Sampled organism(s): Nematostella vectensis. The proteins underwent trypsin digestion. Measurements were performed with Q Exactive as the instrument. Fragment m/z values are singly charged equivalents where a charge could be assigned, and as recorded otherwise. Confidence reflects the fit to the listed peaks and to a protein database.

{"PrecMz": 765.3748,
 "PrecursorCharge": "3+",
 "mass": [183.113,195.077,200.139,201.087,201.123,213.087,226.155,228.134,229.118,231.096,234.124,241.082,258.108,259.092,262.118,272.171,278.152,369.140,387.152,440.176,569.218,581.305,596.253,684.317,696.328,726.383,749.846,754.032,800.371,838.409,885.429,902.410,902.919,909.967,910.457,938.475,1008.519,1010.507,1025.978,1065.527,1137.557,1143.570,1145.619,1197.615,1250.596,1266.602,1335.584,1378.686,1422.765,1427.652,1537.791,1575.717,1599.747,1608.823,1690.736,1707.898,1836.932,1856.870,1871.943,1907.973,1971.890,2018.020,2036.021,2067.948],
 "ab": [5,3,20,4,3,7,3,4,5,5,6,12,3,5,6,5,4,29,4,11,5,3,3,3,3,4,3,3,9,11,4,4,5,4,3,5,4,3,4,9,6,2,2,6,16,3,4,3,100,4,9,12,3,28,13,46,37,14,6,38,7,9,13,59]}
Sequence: EEQAEVADPKDLDKTSFLMK [90%]
Mods: none
Elemental formula: C99H160N24O36S
Theoretical neutral mass: 2293.1148 Da
Bonds covered: 10 of 19
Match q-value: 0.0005
Neutral mass: 2293.103 Da
Residues the ladder does not order: P9-K10, D11-K14, T15-L18, M19-K20
Fragment annotation:
201.087 int. AE
201.123 int. EV-28
213.087 int. DP
226.155 int. PK
229.118 int. EV
231.096 a2
241.082 b2-18
258.108 int. EQ
259.092 b2
278.152 y2
369.140 b3-18
387.152 b3
440.176 b4-18
569.218 b5-18
726.383 y6
909.967 y16-18(2+)
910.457 y16-17(2+)
1197.615 y10
1422.765 y12
1537.791 y13
1608.823 y14
1707.898 y15
1836.932 y16
1907.973 y17
2018.020 y18-18
2036.021 y18